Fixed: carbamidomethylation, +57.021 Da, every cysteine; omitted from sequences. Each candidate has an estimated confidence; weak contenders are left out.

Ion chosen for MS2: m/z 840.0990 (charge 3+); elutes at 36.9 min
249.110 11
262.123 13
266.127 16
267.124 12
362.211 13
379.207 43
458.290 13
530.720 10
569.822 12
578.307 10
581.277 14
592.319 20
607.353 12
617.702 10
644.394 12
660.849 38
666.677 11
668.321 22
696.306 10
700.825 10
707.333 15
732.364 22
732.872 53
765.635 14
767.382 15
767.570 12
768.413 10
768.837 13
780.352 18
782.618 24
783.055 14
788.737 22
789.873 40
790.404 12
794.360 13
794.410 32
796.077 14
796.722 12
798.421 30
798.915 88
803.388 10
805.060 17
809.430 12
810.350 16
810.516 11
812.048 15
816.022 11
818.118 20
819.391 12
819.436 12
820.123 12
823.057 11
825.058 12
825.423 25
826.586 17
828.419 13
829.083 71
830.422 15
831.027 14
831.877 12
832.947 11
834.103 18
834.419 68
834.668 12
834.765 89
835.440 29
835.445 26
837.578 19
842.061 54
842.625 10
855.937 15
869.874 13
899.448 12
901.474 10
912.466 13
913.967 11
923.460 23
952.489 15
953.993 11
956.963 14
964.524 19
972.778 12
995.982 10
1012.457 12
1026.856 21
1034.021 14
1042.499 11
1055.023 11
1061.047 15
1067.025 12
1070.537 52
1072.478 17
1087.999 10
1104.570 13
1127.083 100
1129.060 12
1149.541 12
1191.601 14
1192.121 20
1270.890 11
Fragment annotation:
- 607.353: y5
- 592.319: y10 2+
- 660.849: y11 2+ +H
- 798.421: y13 2+ +FQ
- 855.937: y14 2+ +D
- 912.466: y15 2+ +I
- 1127.083: y19 2+
- 794.410: y20 3+ +Q
- 266.127: b2 +HQ
- 379.207: b3 +I
- 923.460: b8
- 1070.537: b9 +F
- 668.321: b11 2+ +QH
- 732.364: b12 2+ +K
- 789.873: b13 2+ +D
- 953.993: y16-H2O 2+
- 834.103: precursor-H2O 3+
- 834.419: precursor-NH3 3+
Peptide matches:
#1 HQITNTIDFQHKDFSVLFATR, 0.99
Precursor error: -0.5 ppm | Explained intensity: 29% | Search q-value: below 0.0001 | Precursor neutral mass: 2517.275 Da | Stretches of unproven order: T4-T6, F14-V16, L17-R21

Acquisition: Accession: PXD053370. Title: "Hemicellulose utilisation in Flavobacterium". Species of origin: Flavobacterium sp. F52. The proteins were cleaved with trypsin. Spectra were acquired on Orbitrap Fusion.